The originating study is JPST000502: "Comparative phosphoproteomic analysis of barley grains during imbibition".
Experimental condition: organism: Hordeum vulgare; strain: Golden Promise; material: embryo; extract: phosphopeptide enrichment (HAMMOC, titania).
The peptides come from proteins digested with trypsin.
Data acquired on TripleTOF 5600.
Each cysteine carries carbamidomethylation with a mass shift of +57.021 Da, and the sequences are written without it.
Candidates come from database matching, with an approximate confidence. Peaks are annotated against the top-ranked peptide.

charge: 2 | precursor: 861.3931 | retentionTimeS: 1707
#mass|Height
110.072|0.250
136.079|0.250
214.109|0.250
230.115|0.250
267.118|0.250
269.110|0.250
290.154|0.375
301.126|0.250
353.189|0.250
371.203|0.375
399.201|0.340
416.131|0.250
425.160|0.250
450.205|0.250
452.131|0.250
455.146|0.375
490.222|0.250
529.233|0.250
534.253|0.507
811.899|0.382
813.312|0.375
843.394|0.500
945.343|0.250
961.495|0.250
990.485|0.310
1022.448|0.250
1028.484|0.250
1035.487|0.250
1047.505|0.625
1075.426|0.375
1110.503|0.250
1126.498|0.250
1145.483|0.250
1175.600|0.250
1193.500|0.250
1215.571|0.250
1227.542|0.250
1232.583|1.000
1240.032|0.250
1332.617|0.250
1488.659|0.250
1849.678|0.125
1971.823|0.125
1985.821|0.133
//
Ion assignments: 371.20 y3 +HSK, 990.49 y8, 1047.51 y9 +G, 1232.58 y11 +GQ, 1075.43 b10, 353.19 y3-H2O, 1215.57 y11-NH3, 110.07 immonium H
Possible peptides:
1) [Gln->pyro-Glu]-QNYTGQGDDLIYHSK (90%)
Modifications: cyclisation to pyroglutamate on the N-terminus; Monoisotopic mass: 1720.7693 Da; Explained intensity: 26%; Order taken from the database: Q1-T4, G5-Q6, D8-L10, I11-Y12, H13-K15